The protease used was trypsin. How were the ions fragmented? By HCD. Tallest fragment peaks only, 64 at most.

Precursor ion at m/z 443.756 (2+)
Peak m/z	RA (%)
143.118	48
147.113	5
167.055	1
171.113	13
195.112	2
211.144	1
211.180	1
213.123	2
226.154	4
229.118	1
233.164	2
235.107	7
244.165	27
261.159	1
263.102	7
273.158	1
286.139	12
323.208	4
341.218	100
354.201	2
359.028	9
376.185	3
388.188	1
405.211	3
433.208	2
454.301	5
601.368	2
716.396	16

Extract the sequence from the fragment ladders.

With m/z 443.756 and charge 2+, the precursor has a neutral mass of 885.497 Da.

In the y series, reading runs from the C-terminus and begins at water plus a proton (19.018):
y1 147.113: +128.095 = K
y2 244.165: +97.052 = P
y3 341.218: +97.053 = P
y4 454.301: +113.083 = L/I
y5 601.368: +147.067 = F
y6 716.396: +115.028 = D
Last y -> MH+ (whole peptide): 170.11 = a mass that would fit A + V, or G + L/I

b series, N-terminal end first, starting from the mass of a proton (1.007):
b2 171.113: +170.106 = a mass that would fit A + V, or G + L/I
b3 286.139: +115.026 = D
b4 433.208: +147.069 = F

The steps fix (170.106 Da)DFLPPK, where a mass stands for residues that they leave open. Read L as L or I.

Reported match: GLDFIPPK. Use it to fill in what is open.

Gap 170.106 -> GL (170.106)
Total: 885.496 Da calculated, 885.497 Da from the precursor.

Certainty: very strong, 99%
Fragment ions: 143.118 (a2) | 147.113 (y1) | 171.113 (b2) | 195.112 (int. PP) | 211.144 (int. IP) | 226.154 (y2-H2O) | 229.118 (int. LD) | 233.164 (int. FI-CO) | 235.107 (int. DF-CO) | 244.165 (y2) | 261.159 (int. FI) | 263.102 (int. DF) | 286.139 (b3) | 323.208 (y3-H2O) | 341.218 (y3) | 376.185 (int. LDF) | 405.211 (a4) | 433.208 (b4) | 454.301 (y4) | 601.368 (y5) | 716.396 (y6)